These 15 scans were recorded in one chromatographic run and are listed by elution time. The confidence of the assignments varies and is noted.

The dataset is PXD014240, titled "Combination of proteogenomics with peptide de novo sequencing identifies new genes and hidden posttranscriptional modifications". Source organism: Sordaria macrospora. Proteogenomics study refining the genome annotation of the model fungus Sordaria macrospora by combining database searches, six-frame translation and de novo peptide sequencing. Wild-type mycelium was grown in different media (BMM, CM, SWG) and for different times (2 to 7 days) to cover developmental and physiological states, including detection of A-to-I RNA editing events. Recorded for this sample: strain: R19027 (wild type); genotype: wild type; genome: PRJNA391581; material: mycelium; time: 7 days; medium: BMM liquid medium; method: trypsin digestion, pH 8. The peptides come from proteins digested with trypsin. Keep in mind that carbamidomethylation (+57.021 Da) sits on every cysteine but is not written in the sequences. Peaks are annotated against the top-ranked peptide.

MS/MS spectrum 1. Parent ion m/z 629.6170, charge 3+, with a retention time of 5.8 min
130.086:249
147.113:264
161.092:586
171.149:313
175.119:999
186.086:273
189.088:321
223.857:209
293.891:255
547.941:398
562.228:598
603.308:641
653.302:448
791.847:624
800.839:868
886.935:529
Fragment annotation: no ion series assigned
Candidate sequences: unidentified

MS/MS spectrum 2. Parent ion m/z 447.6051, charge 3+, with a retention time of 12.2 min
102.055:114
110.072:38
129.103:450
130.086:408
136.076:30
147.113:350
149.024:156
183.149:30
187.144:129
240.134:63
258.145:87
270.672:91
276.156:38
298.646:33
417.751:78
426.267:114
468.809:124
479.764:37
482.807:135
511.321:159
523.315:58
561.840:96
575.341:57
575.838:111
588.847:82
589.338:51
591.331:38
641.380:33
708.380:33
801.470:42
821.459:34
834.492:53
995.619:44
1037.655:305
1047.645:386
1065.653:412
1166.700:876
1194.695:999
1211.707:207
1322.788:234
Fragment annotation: no ion series assigned
Candidate sequences: none found

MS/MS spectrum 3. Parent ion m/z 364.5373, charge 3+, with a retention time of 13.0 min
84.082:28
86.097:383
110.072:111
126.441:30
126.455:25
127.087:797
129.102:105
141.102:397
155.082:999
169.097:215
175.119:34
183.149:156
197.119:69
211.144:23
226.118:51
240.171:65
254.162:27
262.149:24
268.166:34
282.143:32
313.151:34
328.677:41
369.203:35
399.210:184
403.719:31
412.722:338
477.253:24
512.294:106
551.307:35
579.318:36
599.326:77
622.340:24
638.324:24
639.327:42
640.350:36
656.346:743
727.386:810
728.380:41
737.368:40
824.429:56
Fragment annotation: no ion series assigned
Candidate sequences: unidentified

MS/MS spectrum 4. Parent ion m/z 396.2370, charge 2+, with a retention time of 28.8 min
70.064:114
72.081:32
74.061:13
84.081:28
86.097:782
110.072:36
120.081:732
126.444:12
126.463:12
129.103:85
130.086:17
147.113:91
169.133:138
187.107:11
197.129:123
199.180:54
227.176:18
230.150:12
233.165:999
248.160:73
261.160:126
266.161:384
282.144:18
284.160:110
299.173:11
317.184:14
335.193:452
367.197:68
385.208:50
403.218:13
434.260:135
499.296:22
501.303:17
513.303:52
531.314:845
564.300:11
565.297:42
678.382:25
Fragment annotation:
  147.113 y1
  248.160 y2
  335.193 y3
  434.260 y4
  531.314 y5
  266.161 y5^2+
  678.382 y6
  261.160 b2
  129.103 y1-H2O
  130.086 y1-NH3
  230.150 y2-H2O
  317.184 y3-H2O
  513.303 y5-H2O
  233.165 a2
  169.133 int PV-CO
  187.107 int VS
  197.129 int PV
  284.160 int PVS
  385.208 int PVST
  70.064 imm(P)
  72.081 imm(V)
  74.061 imm(T)
  84.081 imm(K-NH3)
  86.097 imm(L/I)
  120.081 imm(F)
Candidate sequences:
1) LFPVSTK 0.98

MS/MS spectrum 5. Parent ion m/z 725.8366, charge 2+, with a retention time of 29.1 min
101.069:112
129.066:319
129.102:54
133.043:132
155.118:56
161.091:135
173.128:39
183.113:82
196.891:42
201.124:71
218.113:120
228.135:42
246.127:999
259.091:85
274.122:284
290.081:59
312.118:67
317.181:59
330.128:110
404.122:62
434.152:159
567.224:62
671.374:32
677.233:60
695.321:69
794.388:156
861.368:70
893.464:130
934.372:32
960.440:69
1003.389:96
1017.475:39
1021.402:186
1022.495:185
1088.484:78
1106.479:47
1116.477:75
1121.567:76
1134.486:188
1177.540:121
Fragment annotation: no ion series assigned
Candidate sequences: unidentified

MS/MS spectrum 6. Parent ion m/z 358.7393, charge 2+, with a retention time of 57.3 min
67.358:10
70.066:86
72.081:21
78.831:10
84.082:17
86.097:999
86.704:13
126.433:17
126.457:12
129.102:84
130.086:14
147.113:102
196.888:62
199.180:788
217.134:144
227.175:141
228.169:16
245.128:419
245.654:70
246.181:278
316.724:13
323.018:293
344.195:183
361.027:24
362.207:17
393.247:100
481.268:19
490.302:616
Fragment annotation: no ion series assigned
Candidate sequences: no peptide assigned

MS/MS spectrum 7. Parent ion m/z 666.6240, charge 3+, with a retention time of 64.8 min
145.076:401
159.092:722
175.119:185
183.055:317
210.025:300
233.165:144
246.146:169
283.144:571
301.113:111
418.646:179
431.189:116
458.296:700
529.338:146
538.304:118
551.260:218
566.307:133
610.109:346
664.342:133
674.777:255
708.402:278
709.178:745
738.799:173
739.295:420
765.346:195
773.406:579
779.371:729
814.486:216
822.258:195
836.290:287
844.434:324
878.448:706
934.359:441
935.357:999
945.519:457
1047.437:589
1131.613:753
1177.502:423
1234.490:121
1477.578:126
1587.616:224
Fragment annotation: no ion series assigned
Candidate sequences: no peptide assigned

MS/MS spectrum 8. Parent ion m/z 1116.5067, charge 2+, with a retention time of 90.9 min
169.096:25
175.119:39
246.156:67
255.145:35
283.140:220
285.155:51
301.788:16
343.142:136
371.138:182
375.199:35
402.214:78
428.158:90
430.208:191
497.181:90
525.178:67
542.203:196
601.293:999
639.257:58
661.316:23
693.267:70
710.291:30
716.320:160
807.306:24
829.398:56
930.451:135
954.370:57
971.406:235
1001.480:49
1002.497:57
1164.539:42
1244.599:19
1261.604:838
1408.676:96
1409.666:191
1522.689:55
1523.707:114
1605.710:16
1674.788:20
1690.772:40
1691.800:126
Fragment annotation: no ion series assigned
Candidate sequences: no reliable match

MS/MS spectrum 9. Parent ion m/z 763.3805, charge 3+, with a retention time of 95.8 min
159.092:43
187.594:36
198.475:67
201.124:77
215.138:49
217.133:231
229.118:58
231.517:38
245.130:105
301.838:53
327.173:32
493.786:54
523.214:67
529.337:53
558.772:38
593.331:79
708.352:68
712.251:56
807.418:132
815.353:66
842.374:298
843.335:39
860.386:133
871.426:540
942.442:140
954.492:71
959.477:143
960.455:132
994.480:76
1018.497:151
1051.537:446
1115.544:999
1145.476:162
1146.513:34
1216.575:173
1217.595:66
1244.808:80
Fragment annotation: no ion series assigned
Candidate sequences: none found

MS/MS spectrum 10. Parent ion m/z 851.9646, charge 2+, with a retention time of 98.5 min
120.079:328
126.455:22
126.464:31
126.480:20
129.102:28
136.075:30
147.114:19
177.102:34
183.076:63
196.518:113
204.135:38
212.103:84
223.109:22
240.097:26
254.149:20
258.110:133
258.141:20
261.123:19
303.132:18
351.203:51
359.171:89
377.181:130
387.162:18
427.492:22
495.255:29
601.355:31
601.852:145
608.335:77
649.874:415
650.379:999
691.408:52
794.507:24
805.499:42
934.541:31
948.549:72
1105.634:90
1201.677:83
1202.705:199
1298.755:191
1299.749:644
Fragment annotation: no ion series assigned
Candidate sequences: unknown

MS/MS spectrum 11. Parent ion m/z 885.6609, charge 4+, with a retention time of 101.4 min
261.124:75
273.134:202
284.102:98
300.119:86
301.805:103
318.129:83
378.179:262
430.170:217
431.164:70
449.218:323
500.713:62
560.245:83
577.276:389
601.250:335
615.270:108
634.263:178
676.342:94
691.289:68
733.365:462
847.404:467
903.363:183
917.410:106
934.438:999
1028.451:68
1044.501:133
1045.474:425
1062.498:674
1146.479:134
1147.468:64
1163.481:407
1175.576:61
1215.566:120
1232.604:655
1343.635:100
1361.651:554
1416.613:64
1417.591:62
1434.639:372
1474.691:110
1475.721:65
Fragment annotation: no ion series assigned
Candidate sequences: unknown
Some peaks fit a peptide that may have been co-isolated: NWEGFGPDPYLTGIAMSETIEGIQSNGVQACAK (4+), giving y3 378.179, b3 430.170, y4 449.218, y5 577.276, b5 634.263, y6 676.342, y7 733.365, y8 847.404, b8 903.363, y9 934.438, y10 1062.498, b10 1163.481, y11 1175.576, y12 1232.604, y13 1361.651, b13 1434.639

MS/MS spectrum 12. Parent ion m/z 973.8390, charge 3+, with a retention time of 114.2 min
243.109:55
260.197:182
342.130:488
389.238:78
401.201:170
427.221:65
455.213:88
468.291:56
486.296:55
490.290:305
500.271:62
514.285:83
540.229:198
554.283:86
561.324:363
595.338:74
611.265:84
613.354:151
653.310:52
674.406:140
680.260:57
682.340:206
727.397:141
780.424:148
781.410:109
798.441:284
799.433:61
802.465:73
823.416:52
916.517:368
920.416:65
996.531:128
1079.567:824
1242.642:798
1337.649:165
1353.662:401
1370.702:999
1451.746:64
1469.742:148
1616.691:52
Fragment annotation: no ion series assigned
Candidate sequences: no confident match
Some peaks fit a peptide that may have been co-isolated: LATNLVNAPTPEDLVQYYNQLATELK (3+), giving y2 260.197, y3 389.238, y4 490.290, y5 561.324, y6 674.406, y7 802.465, y9 1079.567, y10 1242.642, y11 1370.702

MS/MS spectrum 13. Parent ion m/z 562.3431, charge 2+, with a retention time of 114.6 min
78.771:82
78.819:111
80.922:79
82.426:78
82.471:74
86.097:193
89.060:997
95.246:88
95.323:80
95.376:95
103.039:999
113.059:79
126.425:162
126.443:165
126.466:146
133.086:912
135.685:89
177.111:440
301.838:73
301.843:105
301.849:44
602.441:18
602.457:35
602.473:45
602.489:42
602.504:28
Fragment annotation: no ion series assigned
Candidate sequences: no confident match

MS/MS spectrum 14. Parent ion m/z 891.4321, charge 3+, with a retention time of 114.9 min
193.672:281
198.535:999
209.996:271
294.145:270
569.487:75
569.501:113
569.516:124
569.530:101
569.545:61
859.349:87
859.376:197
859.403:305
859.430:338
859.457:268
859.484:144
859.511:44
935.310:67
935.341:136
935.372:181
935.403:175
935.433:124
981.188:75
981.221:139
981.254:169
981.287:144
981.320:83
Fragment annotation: no ion series assigned
Candidate sequences: not identified

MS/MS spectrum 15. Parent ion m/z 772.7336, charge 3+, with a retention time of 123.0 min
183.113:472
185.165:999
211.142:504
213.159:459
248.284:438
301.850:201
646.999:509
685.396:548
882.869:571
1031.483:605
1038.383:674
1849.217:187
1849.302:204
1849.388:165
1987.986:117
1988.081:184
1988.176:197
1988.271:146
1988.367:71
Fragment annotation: no ion series assigned
Candidate sequences: no reliable match